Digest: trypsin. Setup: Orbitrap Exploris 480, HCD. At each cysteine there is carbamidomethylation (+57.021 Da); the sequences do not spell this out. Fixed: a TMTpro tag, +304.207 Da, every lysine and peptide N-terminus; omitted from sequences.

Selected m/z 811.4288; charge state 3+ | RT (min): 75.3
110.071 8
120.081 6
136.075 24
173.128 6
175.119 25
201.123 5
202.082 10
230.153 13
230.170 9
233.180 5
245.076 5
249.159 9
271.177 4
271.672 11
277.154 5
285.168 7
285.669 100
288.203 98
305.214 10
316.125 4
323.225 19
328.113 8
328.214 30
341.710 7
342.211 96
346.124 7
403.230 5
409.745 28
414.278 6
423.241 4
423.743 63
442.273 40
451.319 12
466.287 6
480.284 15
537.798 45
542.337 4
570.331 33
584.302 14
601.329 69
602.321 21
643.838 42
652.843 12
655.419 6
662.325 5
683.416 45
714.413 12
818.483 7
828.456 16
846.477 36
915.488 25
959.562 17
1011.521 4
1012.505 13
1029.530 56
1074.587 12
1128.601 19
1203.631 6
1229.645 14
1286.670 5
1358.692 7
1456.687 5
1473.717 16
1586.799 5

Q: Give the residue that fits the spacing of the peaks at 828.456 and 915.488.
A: Measured gap 87.032 versus residue mass 87.032: a match to serine (S).

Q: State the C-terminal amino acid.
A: Arginine, written R.

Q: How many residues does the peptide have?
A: Length: 18 residues.

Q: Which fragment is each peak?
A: [(175.12, "y1"), (288.20, "y2"), (403.23, "y3"), (601.33, "y5"), (714.41, "y6"), (828.46, "y7"), (915.49, "y8"), (1029.53, "y9"), (1128.60, "y10"), (1229.65, "y11"), (1358.69, "y12"), (1473.72, "y13"), (1586.80, "y14"), (442.27, "b1"), (570.33, "b2"), (285.67, "b2^2+"), (683.42, "b3"), (342.21, "b3^2+"), (846.48, "b4"), (423.74, "b4^2+"), (959.56, "b5"), (480.28, "b5^2+"), (1074.59, "b6"), (537.80, "b6^2+"), (1203.63, "b7"), (602.32, "b7^2+"), (652.84, "b8^2+"), (271.18, "y2-NH3"), (584.30, "y5-NH3"), (1011.52, "y9-H2O"), (1012.51, "y9-NH3"), (1456.69, "y13-NH3"), (277.15, "b2-NH3^2+"), (1286.67, "b8-H2O"), (643.84, "b8-H2O^2+"), (414.28, "a1"), (542.34, "a2"), (655.42, "a3"), (818.48, "a4"), (173.13, "internal-TV-CO"), (201.12, "internal-TV"), (202.08, "internal-NS"), (245.08, "internal-DE"), (316.13, "internal-NSN"), (328.11, "internal-DET-H2O"), (346.12, "internal-DET"), (110.07, "imm. H"), (136.08, "imm. Y"), (305.21, "whole tag")]

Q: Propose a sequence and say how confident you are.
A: HQLYIDETVNSNIPTN[+0.9840]LR
Assignment confidence: high

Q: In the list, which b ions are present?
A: b1, b2, b3, b4, b5, b6, b7 and b8.